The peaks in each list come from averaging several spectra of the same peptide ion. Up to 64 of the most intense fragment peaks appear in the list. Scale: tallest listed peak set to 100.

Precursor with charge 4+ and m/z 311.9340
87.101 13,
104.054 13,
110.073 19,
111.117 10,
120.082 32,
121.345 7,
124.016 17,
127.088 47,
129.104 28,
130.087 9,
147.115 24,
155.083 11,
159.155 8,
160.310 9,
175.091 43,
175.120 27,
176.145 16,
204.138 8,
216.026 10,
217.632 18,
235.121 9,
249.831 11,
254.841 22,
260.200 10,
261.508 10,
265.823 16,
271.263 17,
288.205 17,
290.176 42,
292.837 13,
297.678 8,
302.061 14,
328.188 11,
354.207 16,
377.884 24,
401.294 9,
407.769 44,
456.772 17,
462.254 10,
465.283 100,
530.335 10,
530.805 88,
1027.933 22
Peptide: IAMDRKEILR
Conf.: almost certain
Alternative assignments: n/a
Modifications: none
Chemical formula: C53H97N17O15S
Intensity explained: 40%
Backbone bonds with an ion: 8 of 9
Assigned peaks:
immonium M 104.05
y1 175.12
y2 288.21
y8+++ 354.21
y9+++ 377.88
y3 401.29
y6++ 407.77
y7-NH3++ 456.77
y7++ 465.28
y4 530.34
y8++ 530.81

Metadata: Source organism: Escherichia coli. The peptide ions were fragmented by HCD.